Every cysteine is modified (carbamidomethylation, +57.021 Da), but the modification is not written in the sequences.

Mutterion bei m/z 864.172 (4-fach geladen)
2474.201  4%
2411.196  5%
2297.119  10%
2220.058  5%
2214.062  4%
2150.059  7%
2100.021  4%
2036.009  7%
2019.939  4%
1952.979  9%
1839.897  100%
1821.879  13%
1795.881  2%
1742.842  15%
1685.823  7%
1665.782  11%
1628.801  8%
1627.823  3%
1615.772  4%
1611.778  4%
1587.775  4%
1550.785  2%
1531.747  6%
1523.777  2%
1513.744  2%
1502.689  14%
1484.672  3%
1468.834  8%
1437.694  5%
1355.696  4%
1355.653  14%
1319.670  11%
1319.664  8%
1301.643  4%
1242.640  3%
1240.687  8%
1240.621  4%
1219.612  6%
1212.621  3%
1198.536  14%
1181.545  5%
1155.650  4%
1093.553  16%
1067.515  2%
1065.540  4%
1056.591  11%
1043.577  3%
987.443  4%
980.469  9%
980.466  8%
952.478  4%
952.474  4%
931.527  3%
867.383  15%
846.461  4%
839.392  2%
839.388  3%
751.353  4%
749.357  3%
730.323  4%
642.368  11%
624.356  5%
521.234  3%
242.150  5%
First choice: WDRGTNHLLFNM(ox)LPGGPPDYNTALDVPRDR
Match confidence: 0.90
Mods: oxidation on M12
Elemental formula: C152H229N45O46S
Calculated mass: 3452.6684 Da
Explained intensity: 62%
Cleavages seen: 14 of 29
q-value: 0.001
From protein: Exostosin-2 (EXT2, Q93063)
Organism: Homo sapiens
Order not fixed by the main ion series: W1-N6, P18-D19, Y20-D25, V26-R30
Annotation:
2474.201  4% y22
2411.196  5% ?
2297.119  10% y21-CH4SO
2220.058  5% ?
2214.062  4% y20
2150.059  7% y20-CH4SO
2100.021  4% y19
2036.009  7% y19-CH4SO
2019.939  4% ?
1952.979  9% y18
1839.897  100% y17
1821.879  13% y17-H2O
1795.881  2% ?
1742.842  15% y16
1685.823  7% y15
1665.782  11% ?
1628.801  8% y14
1627.823  3% ?
1615.772  4% ?
1611.778  4% y14-NH3
1587.775  4% ?
1550.785  2% b13-CH4SO
1531.747  6% y13
1523.777  2% ?
1513.744  2% y13-H2O
1502.689  14% ?
1484.672  3% b12-NH3
1468.834  8% ?
1437.694  5% b12-CH4SO
1355.696  4% ?
1355.653  14% ?
1319.670  11% y11
1319.664  8% ?
1301.643  4% ?
1242.640  3% ?
1240.687  8% ?
1240.621  4% b10
1219.612  6% ?
1212.621  3% a10
1198.536  14% ?
1181.545  5% ?
1155.650  4% ?
1093.553  16% b9
1067.515  2% ?
1065.540  4% ?
1056.591  11% ?
1043.577  3% ?
987.443  4% ?
980.469  9% b8
980.466  8% ?
952.478  4% ?
952.474  4% a8
931.527  3% ?
867.383  15% b7
846.461  4% ?
839.392  2% a7
839.388  3% ?
751.353  4% b12++
749.357  3% ?
730.323  4% b6
642.368  11% y5
624.356  5% y5-H2O
521.234  3% PGGPPD internal
242.150  5% ?

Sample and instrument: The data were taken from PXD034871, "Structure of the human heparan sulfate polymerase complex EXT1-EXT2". Taxonomy: Homo sapiens. Quality control of a purified recombinant human EXT1-EXT2 heparan sulfate polymerase complex, secreted from FreeStyle 293-F cells, before cryo-EM structure determination. A single proteomic run of the purified protein was made to confirm its composition. The sample: strain: FreeStyle 293-F; material: purified recombinant protein complex (EXT1-EXT2); genotype: co-expression of N-terminally truncated EXT1 and EXT2 (His-tagged, secreted); extract: in-gel trypsin digest. Proteolysis was carried out with trypsin. Spectrometer: Q Exactive.